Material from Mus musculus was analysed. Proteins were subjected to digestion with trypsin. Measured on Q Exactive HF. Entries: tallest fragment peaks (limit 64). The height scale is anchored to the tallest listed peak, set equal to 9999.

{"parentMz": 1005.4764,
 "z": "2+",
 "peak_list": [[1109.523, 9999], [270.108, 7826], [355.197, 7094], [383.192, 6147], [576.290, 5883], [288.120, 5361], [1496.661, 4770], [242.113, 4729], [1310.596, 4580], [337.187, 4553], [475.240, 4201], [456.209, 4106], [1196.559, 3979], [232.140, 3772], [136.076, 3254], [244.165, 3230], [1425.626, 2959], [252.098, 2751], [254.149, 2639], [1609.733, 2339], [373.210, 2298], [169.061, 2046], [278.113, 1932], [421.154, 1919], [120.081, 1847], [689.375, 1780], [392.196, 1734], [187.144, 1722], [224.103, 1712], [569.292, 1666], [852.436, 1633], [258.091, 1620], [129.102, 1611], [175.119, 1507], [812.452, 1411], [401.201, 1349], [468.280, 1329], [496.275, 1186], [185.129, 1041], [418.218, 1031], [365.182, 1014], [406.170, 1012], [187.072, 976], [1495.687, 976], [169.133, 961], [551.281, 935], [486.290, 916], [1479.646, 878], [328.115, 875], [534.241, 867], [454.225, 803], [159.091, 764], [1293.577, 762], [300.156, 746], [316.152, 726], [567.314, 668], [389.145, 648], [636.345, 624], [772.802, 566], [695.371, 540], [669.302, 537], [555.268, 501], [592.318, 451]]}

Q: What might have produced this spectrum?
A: EGTILAN(+0.98)NSPC(+57.02)YITGWGR
Reliability: confident

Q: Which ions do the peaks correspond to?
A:
136.076	immonium Y
159.091	immonium W
169.061	b_2-H2O
175.119	y_1
185.129	LA internal
187.072	b_2
232.140	y_2
258.091	PC(+57.02) internal
270.108	b_3-H2O
288.120	b_3
300.156	LAN(+0.98) internal
373.210	a_4
383.192	b_4-H2O
401.201	b_4
418.218	y_3
421.154	PC(+57.02)Y internal
475.240	y_4
496.275	b_5-H2O
534.241	PC(+57.02)YI internal
555.268	y_9++
567.314	b_6-H2O
576.290	y_5
689.375	y_6
852.436	y_7
1109.523	y_9
1196.559	y_10
1293.577	y_11-NH3
1310.596	y_11
1425.626	y_12
1479.646	y_13-NH3
1496.661	y_13
1609.733	y_14

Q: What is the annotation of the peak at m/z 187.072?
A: What appears at m/z 187.072 is b_2, namely the first 2 residues (EG), charge 1+.